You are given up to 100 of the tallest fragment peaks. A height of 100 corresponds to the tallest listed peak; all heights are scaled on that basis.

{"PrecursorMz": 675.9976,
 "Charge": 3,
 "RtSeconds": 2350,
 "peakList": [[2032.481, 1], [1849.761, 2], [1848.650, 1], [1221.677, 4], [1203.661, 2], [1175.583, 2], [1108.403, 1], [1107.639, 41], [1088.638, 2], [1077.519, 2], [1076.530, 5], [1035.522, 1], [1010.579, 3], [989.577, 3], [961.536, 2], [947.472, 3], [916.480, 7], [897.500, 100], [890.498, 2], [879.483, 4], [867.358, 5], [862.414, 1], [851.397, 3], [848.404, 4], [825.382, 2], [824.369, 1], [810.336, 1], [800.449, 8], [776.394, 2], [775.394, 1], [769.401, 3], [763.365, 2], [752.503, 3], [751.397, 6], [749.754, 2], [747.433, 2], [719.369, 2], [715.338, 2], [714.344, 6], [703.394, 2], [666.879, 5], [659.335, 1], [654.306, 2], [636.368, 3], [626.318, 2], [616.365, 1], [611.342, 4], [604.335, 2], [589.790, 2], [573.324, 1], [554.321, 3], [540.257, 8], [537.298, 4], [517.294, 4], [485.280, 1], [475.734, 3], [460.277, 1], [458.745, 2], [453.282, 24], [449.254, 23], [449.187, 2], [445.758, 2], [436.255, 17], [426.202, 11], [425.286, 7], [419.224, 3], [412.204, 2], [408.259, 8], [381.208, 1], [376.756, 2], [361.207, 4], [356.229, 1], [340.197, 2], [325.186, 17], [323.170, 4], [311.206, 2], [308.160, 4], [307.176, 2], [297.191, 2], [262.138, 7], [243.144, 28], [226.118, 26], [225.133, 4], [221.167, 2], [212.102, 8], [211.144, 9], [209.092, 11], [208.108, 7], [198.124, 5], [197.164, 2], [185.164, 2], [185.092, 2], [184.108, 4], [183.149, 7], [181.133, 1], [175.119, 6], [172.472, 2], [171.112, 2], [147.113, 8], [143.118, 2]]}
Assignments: 175.119 y1+, 184.108 b3-H2O++, 243.144 y4-H2O++, 426.202 b7++, 475.734 b8++, 485.280 y4-H2O+, 540.257 b9++, 589.790 b10++, 604.335 y5+, 654.306 b11++, 714.344 b6+, 719.369 y6+, 848.404 y7+, 851.397 b7+, 947.472 y8+, 1076.530 y9+, 1175.583 y10+
Likeliest peptide: RDLEAEHVEVEDTTLNR - almost certain, 99%
Molecular formula: C83H136N26O33
Calculated mass: 2024.9763 Da
Precursor error: -2.6 ppm
Matched intensity: 16%
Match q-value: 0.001
Source protein: BolA-like protein 2 (BOLA2, Q9H3K6)
Taxon: Homo sapiens

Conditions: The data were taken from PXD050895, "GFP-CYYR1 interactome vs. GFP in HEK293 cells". Source species: Homo sapiens. Sample details: strain: HEK293; material: cell lysate; extract: GFP-Trap affinity pull-down. Protein cleavage by trypsin. For these measurements the instrument was Q Exactive HF-X and fragmentation was done by HCD.